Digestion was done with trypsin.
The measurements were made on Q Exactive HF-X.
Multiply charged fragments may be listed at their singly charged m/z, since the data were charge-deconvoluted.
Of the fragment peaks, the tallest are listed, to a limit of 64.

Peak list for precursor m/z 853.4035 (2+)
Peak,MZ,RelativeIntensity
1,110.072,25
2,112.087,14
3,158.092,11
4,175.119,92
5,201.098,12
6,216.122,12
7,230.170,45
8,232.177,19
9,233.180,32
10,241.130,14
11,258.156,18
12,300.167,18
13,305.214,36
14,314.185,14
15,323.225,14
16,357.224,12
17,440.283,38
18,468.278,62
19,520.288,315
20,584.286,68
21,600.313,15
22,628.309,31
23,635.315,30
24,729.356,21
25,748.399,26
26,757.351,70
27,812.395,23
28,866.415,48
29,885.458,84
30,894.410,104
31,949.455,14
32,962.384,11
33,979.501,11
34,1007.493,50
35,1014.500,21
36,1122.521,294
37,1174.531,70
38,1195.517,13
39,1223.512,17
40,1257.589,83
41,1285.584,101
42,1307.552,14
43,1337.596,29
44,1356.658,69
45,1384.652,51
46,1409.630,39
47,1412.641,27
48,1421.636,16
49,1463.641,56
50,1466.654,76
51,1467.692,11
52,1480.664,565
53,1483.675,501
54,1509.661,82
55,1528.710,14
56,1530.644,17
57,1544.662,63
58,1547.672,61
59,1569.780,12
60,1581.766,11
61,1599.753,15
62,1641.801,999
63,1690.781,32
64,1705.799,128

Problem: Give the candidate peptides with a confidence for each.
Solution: [+304.2071]-YC[+57.0215]EHLDYVM[+15.9949]R
Confidence: confident

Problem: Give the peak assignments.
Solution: y1 (175.119), y4 (584.286), y6 (812.395), y7 (949.455), b1 (468.278), b2 (628.309), b3 (757.351), b4 (894.410), b5 (1007.493), b6 (1122.521), b7 (1285.584), b8 (1384.652), y1-NH3 (158.092), y2-CH4SO (258.156), y3-CH4SO (357.224), y4-CH4SO (520.288), y5-CH4SO (635.315), y6-CH4SO (748.399), y7-CH4SO (885.458), y8-CH4SO (1014.500), y9-CH4SO (1174.531), b9-CH4SO (1467.692), a1 (440.283), a2 (600.313), a3 (729.356), a4 (866.415), a5 (979.501), a7 (1257.589), a8 (1356.658), precursor (1705.799), H immonium (110.072), R-NH3 immonium (112.087), whole tag (305.214)

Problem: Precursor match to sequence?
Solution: Error 0.0 ppm vs. calculated m/z 853.4035.

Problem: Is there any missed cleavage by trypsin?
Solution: None present.

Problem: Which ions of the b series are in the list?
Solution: b1, b2, b3, b4, b5, b6, b7 and b8.

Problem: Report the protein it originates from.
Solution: NADH dehydrogenase [ubiquinone] 1 beta subcomplex subunit 7 (NDUFB7, A0A9F2W920), residues 90 to 99.